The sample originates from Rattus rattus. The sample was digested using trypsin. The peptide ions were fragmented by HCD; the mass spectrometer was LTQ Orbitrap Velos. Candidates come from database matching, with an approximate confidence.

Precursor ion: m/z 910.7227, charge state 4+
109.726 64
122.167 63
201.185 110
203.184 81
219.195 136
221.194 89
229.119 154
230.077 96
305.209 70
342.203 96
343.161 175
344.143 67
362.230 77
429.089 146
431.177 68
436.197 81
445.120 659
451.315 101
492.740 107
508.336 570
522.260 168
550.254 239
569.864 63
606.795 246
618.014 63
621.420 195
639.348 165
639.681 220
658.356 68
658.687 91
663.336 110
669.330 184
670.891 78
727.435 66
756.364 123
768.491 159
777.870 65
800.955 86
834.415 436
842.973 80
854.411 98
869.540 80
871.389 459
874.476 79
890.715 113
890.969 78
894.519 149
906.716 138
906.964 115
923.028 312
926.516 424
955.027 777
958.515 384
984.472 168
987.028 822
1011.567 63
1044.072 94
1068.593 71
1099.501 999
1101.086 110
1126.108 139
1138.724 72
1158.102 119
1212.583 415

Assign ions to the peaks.
229.12 (DL internal), 230.08 (DN internal), 305.21 (whole tag), 342.20 (LDL internal), 343.16 (IDN internal), 344.14 (DLD internal), 362.23 (b1), 431.18 (SDLD internal), 451.32 (y1), 508.34 (y2), 522.26 (b2), 569.86 (y7 2+), 621.42 (y3), 639.35 (y14 3+), 639.68 (y14 3+ isotope), 658.36 (y15 3+), 658.69 (y15 3+ isotope), 669.33 (b3), 670.89 (y9 2+), 727.44 (y10 2+), 756.36 (b4), 768.49 (y4), 800.96 (y11 2+), 869.54 (y5), 871.39 (b5), 874.48 (y12 2+), 926.52 (y14-CH4SO 2+), 955.03 (y15-CH4SO 2+), 958.52 (y14 2+), 984.47 (b6), 987.03 (y15 2+), 1099.50 (b7), 1126.11 (y18-CH4SO 2+), 1138.72 (y7), 1158.10 (y18 2+), 1212.58 (b8)

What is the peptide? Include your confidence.
1) [iTRAQ8plex]-GC[Carbamidomethyl]FSDLDLIDNLGPAM[Oxidation]M[Oxidation]LSDRLTFLGK[iTRAQ8plex], probability 0.99

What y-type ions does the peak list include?
y1, y2, y3, y4, y5, y7, y9, y10, y11, y12, y14, y15 and y18.

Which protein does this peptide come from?
Nuclear pore complex protein Nup85 (Nup85, Q4QQS8, Rattus norvegicus), residues 514 to 540; it is shared, with other genes numbering 1.

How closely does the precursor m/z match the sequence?
Calculation gives m/z 910.7225, hence an error of +0.2 ppm.

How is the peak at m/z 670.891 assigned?
Ion y9 2+ is the peak at m/z 670.891: the last 9 residues (SDRLTFLGK), charge 2+.